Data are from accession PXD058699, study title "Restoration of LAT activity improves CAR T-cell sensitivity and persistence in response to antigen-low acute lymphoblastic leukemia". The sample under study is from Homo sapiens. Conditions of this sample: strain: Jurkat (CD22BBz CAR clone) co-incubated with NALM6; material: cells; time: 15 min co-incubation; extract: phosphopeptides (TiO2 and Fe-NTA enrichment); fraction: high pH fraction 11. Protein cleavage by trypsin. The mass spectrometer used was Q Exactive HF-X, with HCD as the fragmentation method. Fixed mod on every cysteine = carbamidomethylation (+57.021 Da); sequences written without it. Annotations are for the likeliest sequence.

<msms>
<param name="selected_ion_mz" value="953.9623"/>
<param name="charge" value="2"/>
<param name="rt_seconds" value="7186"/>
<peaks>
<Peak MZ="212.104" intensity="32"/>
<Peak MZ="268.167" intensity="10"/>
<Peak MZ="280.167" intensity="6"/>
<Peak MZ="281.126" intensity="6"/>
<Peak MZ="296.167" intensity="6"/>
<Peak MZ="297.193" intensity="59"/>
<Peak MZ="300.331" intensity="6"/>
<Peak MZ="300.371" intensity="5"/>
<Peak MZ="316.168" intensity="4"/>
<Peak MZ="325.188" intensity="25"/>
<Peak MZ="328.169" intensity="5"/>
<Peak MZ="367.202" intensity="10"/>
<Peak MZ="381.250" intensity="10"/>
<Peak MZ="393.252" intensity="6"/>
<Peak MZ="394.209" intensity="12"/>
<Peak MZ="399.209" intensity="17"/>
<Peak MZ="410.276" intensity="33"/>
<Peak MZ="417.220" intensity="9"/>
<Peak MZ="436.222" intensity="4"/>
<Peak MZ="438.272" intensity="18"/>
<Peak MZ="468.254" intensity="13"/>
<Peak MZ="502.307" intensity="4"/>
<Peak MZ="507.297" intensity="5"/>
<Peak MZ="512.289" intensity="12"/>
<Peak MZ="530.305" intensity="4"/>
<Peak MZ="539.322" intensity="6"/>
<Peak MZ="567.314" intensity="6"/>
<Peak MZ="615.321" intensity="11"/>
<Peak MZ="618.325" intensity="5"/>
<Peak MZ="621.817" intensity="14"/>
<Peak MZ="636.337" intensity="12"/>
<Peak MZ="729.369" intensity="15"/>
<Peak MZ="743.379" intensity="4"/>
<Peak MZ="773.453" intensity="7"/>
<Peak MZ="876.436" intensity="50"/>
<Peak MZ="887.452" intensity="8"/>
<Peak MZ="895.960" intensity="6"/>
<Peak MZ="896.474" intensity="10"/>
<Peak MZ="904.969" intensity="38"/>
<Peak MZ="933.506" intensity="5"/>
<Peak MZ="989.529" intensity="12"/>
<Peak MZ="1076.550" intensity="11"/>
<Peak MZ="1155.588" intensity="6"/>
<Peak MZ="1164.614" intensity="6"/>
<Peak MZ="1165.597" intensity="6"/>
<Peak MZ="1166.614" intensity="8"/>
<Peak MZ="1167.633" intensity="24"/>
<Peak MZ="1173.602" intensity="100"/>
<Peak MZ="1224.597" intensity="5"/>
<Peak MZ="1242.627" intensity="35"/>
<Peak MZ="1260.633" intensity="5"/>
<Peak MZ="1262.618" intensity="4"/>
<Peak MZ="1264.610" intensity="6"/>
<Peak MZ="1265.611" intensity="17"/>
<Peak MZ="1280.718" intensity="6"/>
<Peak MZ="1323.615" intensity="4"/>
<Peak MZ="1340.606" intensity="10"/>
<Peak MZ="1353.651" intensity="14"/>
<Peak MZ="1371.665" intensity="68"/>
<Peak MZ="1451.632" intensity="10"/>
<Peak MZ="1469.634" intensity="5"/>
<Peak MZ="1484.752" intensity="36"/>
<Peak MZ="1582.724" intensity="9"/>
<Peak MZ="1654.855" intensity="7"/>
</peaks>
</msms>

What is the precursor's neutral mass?
M = (m/z − 1.00728) × 2 = 1905.910 Da.

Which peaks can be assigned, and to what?
y2 = 296.17, y3 = 367.20, y4 = 468.25, y5 = 615.32, y6 = 729.37, y7 = 876.44, y8 = 989.53, y9 = 1076.55, y10 = 1173.60, y11 = 1340.61, y12 = 1469.63, y13 = 1582.72, b3 = 212.10, b4 = 325.19, b5 = 438.27, b6 = 567.31, y10-H2O = 1155.59, y11-H3PO4 = 1242.63, y11-H3PO4(2+) = 621.82, y12-H3PO4 = 1371.67, y12-H2O = 1451.63, y13-H3PO4 = 1484.75, y15-H3PO4 = 1654.86, b7-H3PO4 = 636.34, b10-H3PO4 = 933.51, a4 = 297.19, a5 = 410.28, a6 = 539.32, p-H3PO4(2+) = 904.97, int(PGL) = 268.17, int(PGLL) = 381.25

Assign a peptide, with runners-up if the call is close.
  GPGLLES[+79.9663]PSIFNFTADR[+6.0201] (near certain, 99%)

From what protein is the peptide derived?
La-related protein 4B (LARP4B, Q92615), residues 428 to 444.

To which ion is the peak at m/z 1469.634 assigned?
The identity of the m/z 1469.634 peak is y12: the last 12 residues (ESPSIFNFTADR), charge 1+.

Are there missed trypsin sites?
None were missed.

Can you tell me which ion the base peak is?
The ion at m/z 1173.602 is y10, corresponding to the last 10 residues (PSIFNFTADR), charge 1+.